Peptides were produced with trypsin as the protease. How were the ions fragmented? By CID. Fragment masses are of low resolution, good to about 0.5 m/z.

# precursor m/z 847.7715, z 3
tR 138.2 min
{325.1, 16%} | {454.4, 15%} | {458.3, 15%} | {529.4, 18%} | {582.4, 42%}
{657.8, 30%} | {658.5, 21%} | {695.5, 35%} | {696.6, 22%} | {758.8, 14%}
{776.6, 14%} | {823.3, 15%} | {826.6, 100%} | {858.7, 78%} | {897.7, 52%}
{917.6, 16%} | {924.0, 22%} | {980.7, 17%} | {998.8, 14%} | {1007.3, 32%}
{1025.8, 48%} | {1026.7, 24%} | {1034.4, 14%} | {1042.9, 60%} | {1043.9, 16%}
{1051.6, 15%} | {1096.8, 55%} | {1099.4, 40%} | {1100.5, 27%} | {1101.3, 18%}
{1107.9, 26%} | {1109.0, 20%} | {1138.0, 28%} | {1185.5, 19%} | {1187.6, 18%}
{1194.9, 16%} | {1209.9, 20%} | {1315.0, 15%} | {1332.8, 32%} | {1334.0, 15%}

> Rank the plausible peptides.
TNEIAGDGTTTATVLAQAMIQEGLK(+8)
Conf.: almost certain

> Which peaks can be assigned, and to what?
y(4)+ at 454.4; y(5)+ +Q at 582.4; y(6)+ +I at 695.5; y(7)+ +M at 826.6; y(8)+ +A at 897.7; y(9)+ +Q at 1025.8; y(10)+ +A at 1096.8; y(11)+ +L at 1209.9; y(20)++ at 1007.3; y(21)++ +A at 1042.9; y(22)++ +I at 1099.4; b(4)+ at 458.3; b(5)+ +A at 529.4; b(14)+ at 1332.8; b(17)++ +LAQ at 823.3; b(18)++ +A at 858.7; b(19)++ +M at 924.0; b(20)++ +I at 980.7; b(23)++ +QEG at 1138.0; b(24)-H2O++ at 1185.5; y(9)+ isotope at 1026.7

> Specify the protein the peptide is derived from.
Chaperonin GroEL (groEL, A6QIM7), residues 80 to 104.

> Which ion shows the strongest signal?
You are looking at y(7)+ at m/z 826.6, which corresponds to the last 7 residues (MIQEGLK), charge 1+.